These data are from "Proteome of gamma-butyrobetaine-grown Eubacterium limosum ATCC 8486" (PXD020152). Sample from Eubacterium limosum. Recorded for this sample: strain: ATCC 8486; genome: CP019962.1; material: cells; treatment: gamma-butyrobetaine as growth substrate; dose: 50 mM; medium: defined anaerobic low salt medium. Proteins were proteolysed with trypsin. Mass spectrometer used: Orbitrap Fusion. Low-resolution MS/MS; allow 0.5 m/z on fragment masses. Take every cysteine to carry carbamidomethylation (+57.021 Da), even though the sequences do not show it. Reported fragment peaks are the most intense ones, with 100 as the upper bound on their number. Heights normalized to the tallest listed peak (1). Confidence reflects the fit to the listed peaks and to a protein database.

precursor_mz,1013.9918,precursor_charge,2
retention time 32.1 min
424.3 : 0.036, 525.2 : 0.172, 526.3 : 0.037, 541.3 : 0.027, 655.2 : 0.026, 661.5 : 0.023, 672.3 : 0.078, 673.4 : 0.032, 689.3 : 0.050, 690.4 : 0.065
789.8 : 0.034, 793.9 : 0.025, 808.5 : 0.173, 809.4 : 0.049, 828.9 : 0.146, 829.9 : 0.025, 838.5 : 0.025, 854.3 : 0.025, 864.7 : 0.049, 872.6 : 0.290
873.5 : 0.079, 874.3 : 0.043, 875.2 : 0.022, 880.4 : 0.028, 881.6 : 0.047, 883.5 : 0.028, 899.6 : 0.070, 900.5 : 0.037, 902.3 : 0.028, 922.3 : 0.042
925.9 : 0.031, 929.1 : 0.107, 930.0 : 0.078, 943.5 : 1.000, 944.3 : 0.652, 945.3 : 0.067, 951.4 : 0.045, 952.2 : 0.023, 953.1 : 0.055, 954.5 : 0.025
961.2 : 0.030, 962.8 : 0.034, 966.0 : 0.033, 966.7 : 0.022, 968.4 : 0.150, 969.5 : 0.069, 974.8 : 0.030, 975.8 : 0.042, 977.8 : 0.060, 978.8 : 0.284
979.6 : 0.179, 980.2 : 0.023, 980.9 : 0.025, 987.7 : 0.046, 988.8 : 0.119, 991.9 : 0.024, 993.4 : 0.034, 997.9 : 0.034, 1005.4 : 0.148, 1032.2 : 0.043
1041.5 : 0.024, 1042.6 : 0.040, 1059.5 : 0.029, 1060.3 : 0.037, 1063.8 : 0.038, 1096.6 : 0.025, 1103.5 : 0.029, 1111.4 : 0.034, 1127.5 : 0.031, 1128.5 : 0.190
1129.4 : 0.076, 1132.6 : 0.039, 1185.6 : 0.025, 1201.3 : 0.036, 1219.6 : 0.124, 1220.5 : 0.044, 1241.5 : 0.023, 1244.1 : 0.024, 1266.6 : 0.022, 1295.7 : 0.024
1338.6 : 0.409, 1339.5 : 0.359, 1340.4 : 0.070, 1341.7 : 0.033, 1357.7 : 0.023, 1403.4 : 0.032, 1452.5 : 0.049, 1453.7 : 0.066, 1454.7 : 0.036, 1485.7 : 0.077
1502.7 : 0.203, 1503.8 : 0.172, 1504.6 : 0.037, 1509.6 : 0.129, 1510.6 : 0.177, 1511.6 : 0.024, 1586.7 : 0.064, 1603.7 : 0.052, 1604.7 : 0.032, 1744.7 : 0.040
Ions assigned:
- 424.3: y(3)
- 525.2: y(4)
- 808.5: y(7)
- 968.4: y(8)
- 1128.5: y(9)
- 1241.5: y(10)
- 1338.6: y(11)
- 1509.6: y(13)
- 828.9: y(14) 2+
- 872.6: y(15) 2+
- 929.1: y(16) 2+
- 978.8: y(17) 2+
- 689.3: b(7)
- 899.6: b(9)
- 1059.5: b(10)
- 1219.6: b(11)
- 1502.7: b(14)
- 1603.7: b(15)
- 951.4: y(8)-NH3
- 672.3: b(7)-NH3
- 1041.5: b(10)-H2O
- 1042.6: b(10)-NH3
- 1485.7: b(14)-NH3
- 1586.7: b(15)-NH3
- 526.3: y(4) isotope
- 673.4: b(7)-NH3 isotope
- 809.4: y(7) isotope
- 900.5: b(9) isotope
- 969.5: y(8) isotope
- 1129.4: y(9) isotope
- 1220.5: b(11) isotope
- 1339.5: y(11) isotope
- 1503.8: b(14) isotope
- 1604.7: b(15) isotope
First choice: AVLSFGNPICCPSVTYNK [confident, 99%]
Formula: C89H139N23O27S2
Calculated mass: 2025.9652 Da
Precursor mass error: +1.9 ppm
Matched intensity: 47%
Bond coverage: 12 of 17
Organism: Eubacterium limosum
Observed mass: 2025.969 Da